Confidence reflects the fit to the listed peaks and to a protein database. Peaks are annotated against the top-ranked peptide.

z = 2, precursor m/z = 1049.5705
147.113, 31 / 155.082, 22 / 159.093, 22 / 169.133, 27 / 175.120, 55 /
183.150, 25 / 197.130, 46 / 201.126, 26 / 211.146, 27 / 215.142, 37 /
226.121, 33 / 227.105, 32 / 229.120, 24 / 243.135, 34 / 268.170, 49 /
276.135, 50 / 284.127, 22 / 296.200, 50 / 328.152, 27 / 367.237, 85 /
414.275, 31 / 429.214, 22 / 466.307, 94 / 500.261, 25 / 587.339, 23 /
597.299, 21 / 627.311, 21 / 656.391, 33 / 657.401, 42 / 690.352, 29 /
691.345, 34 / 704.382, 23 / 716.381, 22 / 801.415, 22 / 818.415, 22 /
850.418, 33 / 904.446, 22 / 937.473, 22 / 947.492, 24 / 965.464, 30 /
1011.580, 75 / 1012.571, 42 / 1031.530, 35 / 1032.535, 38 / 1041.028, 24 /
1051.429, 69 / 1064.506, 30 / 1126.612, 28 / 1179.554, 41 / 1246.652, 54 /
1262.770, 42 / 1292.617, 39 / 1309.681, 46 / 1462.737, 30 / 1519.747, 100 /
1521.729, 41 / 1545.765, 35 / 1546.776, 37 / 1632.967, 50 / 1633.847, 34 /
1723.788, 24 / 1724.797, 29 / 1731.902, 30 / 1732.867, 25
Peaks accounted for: y1 at 147.11; y9 at 1064.51; y11 at 1292.62; y13 at 1462.74; y14 at 1519.75; y16 at 1731.90; b2 at 268.17; b3 at 367.24; b4 at 466.31; internal PVV at 296.20
Leading candidate: [Carbamidomethyl]-LPVVIGGLLDVDC[Carbamidomethyl]SEDVIK
Estimated confidence: 35%
Other candidates: other (65%)
Neutral mass: 2097.126 Da

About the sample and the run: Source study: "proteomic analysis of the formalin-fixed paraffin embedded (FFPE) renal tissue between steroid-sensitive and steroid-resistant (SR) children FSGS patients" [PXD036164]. The biological source of the sample is Homo sapiens. Experimental condition: material: kidney biopsy, formalin-fixed paraffin-embedded; clinical group: focal segmental glomerulosclerosis (children). Proteolysis: trypsin. Acquisition details: instrument Q Exactive HF, fragmentation HCD.